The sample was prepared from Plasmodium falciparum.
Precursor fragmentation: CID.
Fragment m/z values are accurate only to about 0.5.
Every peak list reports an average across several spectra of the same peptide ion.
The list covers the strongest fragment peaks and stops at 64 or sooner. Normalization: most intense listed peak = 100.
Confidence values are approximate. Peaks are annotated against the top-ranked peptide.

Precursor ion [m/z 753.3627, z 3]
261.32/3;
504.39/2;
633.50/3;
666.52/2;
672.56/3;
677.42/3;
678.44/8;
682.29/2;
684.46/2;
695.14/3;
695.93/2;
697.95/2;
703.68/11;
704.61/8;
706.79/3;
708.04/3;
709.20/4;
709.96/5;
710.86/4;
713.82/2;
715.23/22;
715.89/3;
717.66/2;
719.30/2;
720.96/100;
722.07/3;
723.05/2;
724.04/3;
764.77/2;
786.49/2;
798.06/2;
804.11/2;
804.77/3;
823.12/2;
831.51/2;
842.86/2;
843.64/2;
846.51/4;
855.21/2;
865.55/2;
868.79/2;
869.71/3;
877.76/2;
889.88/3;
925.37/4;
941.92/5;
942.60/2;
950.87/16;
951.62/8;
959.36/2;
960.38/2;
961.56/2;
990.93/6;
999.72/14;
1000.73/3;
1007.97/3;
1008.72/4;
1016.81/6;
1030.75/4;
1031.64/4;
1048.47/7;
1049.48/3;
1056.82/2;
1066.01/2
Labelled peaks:
504.39	y4
846.51	y7
961.56	y8
1048.47	y9
706.79	b12^2+
941.92	b16^2+
950.87	b17-H3PO4^2+
715.23	b13-H3PO4^2+ or y6-NH3
999.72	b17^2+ or y17-H2O^2+
720.96	parent-H3PO4^3+
1049.48	y9 M+1
ID: KNS(+79.97)LKDMSLISDNVEKDNK
Conf.: 50%
Other candidates: KNSLKDMS(+79.97)LISDNVEKDNK, probability 45%; KNSLKDMSLIS(+79.97)DNVEKDNK, probability 5%